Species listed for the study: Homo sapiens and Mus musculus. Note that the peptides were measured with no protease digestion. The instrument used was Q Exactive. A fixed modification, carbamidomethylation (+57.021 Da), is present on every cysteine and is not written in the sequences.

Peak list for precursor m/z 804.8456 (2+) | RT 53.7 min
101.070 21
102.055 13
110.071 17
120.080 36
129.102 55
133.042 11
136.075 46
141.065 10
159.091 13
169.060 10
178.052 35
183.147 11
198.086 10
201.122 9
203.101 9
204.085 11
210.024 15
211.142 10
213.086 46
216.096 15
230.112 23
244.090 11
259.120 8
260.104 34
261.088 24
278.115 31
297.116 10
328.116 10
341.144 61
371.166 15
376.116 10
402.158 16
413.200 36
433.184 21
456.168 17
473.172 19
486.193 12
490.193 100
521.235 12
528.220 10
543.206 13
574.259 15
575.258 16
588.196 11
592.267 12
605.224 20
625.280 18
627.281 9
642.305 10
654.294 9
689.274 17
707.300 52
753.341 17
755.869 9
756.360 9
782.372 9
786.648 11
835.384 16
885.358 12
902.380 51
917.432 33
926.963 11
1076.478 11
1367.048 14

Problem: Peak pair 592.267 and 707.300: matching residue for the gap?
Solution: They sit 115.033 apart, and that matches aspartate (D) (residue mass 115.027).

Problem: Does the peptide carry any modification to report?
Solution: No, nothing to report.

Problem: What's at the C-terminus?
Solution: Methionine (M)

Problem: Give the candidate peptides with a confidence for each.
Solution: FSASQADPLSDPDQM
Certainty: high
Other possibilities: nothing close

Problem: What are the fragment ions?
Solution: Imm-Q at 101.07; Imm-F at 120.08; y2-H2O at 260.10; y2-NH3 at 261.09; y2 at 278.12; int PDQ at 341.14; y3-NH3 at 376.12; int SQAD at 402.16; int DPLS at 413.20; int DPDQ at 456.17; y4-NH3 at 473.17; y4 at 490.19; b5 at 521.24; b6-H2O at 574.26; y5-NH3 at 588.20; b6 at 592.27; y5 at 605.22; int PLSDPD at 625.28; b7-H2O at 689.27; b7 at 707.30; y8-NH3 at 885.36; y8 at 902.38; b9 at 917.43

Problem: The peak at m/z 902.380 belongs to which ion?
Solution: mz=902.380; ion=y8; description=the last 8 residues (PLSDPDQM), charge 1+

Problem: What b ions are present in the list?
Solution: b5, b6, b7 and b9.

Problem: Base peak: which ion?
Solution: The peak at m/z 490.193 is the ion y4, which here means the last 4 residues (PDQM), charge 1+.